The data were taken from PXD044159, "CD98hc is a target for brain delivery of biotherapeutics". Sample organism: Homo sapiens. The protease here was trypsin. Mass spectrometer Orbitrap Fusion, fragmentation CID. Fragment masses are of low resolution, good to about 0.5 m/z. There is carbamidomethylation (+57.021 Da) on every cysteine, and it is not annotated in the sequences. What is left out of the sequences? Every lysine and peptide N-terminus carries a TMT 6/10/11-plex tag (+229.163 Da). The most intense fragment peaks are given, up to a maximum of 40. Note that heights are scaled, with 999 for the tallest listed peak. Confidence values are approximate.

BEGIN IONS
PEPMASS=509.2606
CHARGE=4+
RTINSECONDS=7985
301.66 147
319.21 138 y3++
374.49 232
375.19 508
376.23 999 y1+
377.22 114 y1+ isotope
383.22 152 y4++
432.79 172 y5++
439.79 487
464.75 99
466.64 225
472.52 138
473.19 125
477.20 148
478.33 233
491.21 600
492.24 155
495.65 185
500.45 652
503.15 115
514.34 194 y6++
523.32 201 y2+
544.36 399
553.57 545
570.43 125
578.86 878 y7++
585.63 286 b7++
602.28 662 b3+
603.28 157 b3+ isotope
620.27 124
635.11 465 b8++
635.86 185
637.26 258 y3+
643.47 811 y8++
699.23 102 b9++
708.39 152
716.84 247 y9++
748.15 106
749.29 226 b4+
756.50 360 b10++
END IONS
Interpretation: DEQFEEYVQNFK
Estimated confidence: high
Molecular formula: C87[13C]8H138N18[15N]2O29 | Precursor mass error: -0.7 ppm | Bonds covered: 9 of 11 | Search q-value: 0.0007 | Order not shown by the fragments: D1-Q3